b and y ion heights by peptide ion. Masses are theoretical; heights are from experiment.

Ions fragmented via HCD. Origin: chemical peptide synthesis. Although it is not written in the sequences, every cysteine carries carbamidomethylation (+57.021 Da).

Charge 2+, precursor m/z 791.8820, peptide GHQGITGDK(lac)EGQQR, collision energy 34
175.1190: 25 [y_1];
195.0876: 100 [b_2];
817.4163: 31 [y_6];
932.4432: 63 [y_7];
989.4647: 34 [y_8];
1090.5123: 56 [y_9];
1260.6179: 55 [y_11]

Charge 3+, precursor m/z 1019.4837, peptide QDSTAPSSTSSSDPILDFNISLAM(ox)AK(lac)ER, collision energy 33
175.1190: 45 [y_1];
244.0928: 42 [b_2];
304.1616: 22 [y_2];
331.1248: 15 [b_3];
432.1725: 8 [b_4];
503.2096: 24 [b_5];
504.2776: 14 [y_3];
575.3148: 30 [y_4];
722.3502: 30 [y_5];
793.3873: 53 [y_6];
906.4713: 32 [y_7];
962.4061: 6 [b_10];
993.5034: 100 [y_8];
1106.5874: 18 [y_9];
1220.6304: 20 [y_10];
1251.4972: 26 [b_13];
1367.6987: 12 [y_11];
1461.6340: 9 [b_15];
1595.8098: 11 [y_13]

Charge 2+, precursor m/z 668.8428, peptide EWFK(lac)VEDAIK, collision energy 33
147.1128: 45 [y_1];
260.1969: 30 [y_2];
316.1292: 16 [b_2];
331.2340: 22 [y_3];
437.7477: 8 [y_7 2+];
446.2609: 25 [y_4];
511.2819: 10 [y_8 2+];
539.2480: 2 [b_8 2+];
575.3035: 55 [y_5];
674.3719: 100 [y_6];
874.4880: 69 [y_7];
1021.5565: 73 [y_8]

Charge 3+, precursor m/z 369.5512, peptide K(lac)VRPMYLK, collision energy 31
147.1128: 100 [y_1];
228.6501: 30 [b_3 2+];
260.1969: 20 [y_2];
277.1765: 25 [b_4 2+];
300.1918: 2 [b_2];
326.1804: 15 [y_5 2+];
342.6967: 13 [b_5 2+];
404.2309: 74 [y_6 2+];
423.2602: 8 [y_3];
424.2284: 9 [b_6 2+];
453.7651: 77 [y_7 2+];
456.2929: 20 [b_3];
480.7704: 2 [b_7 2+];
554.3007: 13 [y_4];
651.3535: 24 [y_5];
684.3862: 38 [b_5];
847.4495: 42 [b_6]

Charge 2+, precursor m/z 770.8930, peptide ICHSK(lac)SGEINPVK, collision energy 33
147.1128: 48 [y_1];
343.2340: 100 [y_3];
457.2769: 27 [y_4];
570.3610: 16 [y_5];
634.3357: 81 [y_11 2+];
756.4250: 24 [y_7];
842.3825: 15 [b_7];
843.4570: 42 [y_8];
1043.5731: 35 [y_9];
1130.6052: 85 [y_10];
1267.6641: 27 [y_11]

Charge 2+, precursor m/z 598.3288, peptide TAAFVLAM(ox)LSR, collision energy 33
173.0921: 93 [b_2];
175.1190: 14 [y_1];
244.1292: 83 [b_3];
262.1510: 11 [y_2];
353.6995: 1 [y_6 2+];
375.2350: 8 [y_3];
391.1976: 23 [b_4];
403.2336: 3 [y_7 2+];
490.2660: 6 [b_5];
512.2864: 1 [y_9 2+];
522.2704: 15 [y_4];
593.3076: 58 [y_5];
603.3501: 1 [b_6];
706.3916: 100 [y_6];
805.4600: 68 [y_7];
952.5284: 39 [y_8];
1023.5656: 34 [y_9]

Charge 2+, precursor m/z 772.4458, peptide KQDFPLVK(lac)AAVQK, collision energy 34
147.1128: 100 [y_1];
257.1608: 23 [b_2];
275.1714: 38 [y_2];
372.1878: 15 [b_3];
374.2398: 8 [y_3];
445.2769: 18 [y_4];
516.3140: 20 [y_5];
519.2562: 18 [b_4];
716.4301: 23 [y_6];
828.4614: 23 [b_7];
1025.6354: 25 [y_9]

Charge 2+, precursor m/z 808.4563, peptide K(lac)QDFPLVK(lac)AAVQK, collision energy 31
147.1128: 22 [y_1];
275.1714: 16 [y_2];
329.1819: 100 [b_2];
374.2398: 9 [y_3];
444.2089: 58 [b_3];
445.2769: 12 [y_4];
450.7449: 4 [b_7 2+];
513.3213: 5 [y_9 2+];
516.3140: 12 [y_5];
550.8030: 2 [b_8 2+];
591.2773: 13 [b_4];
644.3690: 5 [y_11 2+];
688.3301: 2 [b_5];
716.4301: 17 [y_6];
815.4985: 10 [y_7];
900.4825: 8 [b_7];
928.5826: 7 [y_8];
1025.6354: 59 [y_9];
1100.5986: 1 [b_8];
1172.7037: 8 [y_10];
1287.7307: 22 [y_11];
1415.7893: 2 [y_12]

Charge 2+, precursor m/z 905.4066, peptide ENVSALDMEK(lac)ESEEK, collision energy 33
147.1128: 14 [y_1];
244.0928: 100 [b_2];
276.1554: 11 [y_2];
343.1612: 20 [b_3];
405.1980: 4 [y_3];
430.1932: 6 [b_4];
492.2300: 46 [y_4];
501.2303: 7 [b_5];
614.3144: 3 [b_6];
621.2726: 31 [y_5];
821.3887: 31 [y_6];
950.4313: 26 [y_7];
1081.4718: 43 [y_8];
1196.4988: 86 [y_9];
1309.5828: 65 [y_10];
1380.6199: 41 [y_11];
1467.6520: 59 [y_12];
1566.7203: 8 [y_13]